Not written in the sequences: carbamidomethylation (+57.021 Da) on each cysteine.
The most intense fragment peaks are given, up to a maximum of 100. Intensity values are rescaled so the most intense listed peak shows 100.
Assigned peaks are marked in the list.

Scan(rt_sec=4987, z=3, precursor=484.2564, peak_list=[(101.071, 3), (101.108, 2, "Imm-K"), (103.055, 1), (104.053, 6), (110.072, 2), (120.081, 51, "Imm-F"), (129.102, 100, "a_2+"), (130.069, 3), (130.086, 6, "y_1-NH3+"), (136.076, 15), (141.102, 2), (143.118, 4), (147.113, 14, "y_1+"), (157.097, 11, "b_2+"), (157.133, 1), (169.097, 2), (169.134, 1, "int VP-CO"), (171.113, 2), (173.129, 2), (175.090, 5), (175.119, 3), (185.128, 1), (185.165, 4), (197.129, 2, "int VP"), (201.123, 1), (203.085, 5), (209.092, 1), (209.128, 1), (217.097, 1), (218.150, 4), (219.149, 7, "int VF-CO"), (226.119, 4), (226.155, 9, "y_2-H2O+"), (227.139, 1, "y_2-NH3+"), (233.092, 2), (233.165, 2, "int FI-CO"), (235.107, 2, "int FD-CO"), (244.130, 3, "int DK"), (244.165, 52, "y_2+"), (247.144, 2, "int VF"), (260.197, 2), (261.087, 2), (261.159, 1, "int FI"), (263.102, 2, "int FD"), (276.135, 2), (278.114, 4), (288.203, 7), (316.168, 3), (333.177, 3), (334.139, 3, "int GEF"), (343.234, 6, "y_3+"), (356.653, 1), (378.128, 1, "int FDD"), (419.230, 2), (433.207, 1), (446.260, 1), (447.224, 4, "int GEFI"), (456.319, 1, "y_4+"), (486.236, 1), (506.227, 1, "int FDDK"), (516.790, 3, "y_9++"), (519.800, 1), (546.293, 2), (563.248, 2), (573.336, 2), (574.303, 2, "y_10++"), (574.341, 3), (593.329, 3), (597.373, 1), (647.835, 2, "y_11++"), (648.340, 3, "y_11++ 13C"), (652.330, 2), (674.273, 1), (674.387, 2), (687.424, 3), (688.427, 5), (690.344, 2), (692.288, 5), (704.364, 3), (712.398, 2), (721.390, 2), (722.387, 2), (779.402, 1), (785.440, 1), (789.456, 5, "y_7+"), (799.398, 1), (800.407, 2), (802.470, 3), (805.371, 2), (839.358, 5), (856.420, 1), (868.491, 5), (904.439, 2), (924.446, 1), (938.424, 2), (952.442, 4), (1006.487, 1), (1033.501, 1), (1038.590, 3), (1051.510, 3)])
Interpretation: GVFDDKGEFIVPK
Certainty: 0.99
Molecular formula: C68H103N15O20; Monoisotopic mass: 1449.7504 Da; Bond coverage: 8 of 12; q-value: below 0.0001; Neutral mass: 1449.747 Da
Looks chimeric with: MALVGLGVDHTVLK, 3+, precursor 484.95. Ions: b_2+ 203.085, y_2+ 260.197, b_3+ 316.168, y_5+ 597.373, y_6+ 712.398, y_8+ 868.491, y_10+ 1038.590

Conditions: Organism: Dicentrarchus labrax. Conditions of this sample: material: liver; time: 85 days of feeding. Protein cleavage by trypsin. The instrument in this experiment was Q Exactive.